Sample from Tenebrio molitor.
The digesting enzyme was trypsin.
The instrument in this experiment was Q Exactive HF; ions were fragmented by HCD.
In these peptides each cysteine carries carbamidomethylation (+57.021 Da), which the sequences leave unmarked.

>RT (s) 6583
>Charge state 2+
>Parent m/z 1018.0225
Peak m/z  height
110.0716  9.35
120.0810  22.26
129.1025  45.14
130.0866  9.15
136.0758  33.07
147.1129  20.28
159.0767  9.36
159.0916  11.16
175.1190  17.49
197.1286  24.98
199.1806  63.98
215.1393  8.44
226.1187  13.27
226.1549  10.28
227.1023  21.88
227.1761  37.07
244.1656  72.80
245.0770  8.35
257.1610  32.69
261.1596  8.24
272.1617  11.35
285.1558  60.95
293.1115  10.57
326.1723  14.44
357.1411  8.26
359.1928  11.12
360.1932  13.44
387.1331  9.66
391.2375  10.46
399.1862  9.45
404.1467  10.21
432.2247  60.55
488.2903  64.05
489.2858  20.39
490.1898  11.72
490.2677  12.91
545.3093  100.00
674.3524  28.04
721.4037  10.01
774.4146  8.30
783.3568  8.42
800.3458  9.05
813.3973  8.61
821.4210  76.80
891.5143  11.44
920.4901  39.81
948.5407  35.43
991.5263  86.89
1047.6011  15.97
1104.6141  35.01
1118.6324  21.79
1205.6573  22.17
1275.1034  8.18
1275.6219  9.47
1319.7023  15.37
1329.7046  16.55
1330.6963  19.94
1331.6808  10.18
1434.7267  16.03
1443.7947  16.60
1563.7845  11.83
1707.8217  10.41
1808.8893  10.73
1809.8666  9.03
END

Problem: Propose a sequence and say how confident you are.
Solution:
1) IITGSEDNTIAVFEGPPFK: 98%

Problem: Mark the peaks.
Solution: {"147.1129": "y1 +K", "391.2375": "y3 +PF", "488.2903": "y4 +P", "545.3093": "y5 +G", "674.3524": "y6 +E", "821.4210": "y7 +F", "920.4901": "y8 +V", "991.5263": "y9 +A", "1104.6141": "y10 +I", "1205.6573": "y11 +T", "1319.7023": "y12 +N", "1434.7267": "y13 +D", "1563.7845": "y14 +E", "1707.8217": "y16 +GS", "1808.8893": "y17 +T", "227.1761": "b2 +II", "129.1025": "y1-18", "130.0866": "y1-17", "199.1806": "a2", "159.0767": "int. TG", "197.1286": "int. IT-18", "215.1393": "int. IT", "245.0770": "int. ED", "272.1617": "int. ITG", "359.1928": "int. ITGS", "120.0810": "immonium F"}

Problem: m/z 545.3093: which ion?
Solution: It is y5 at m/z 545.3093: the last 5 residues (GPPFK), charge 1+.

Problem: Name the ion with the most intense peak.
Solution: The ion y5 accounts for m/z 545.3093: the last 5 residues (GPPFK), charge 1+.

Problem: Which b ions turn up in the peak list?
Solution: b2.

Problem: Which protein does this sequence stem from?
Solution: Actin-interacting protein 1 (GEV33_002726, A0A8J6HSL4), residues 162 to 180.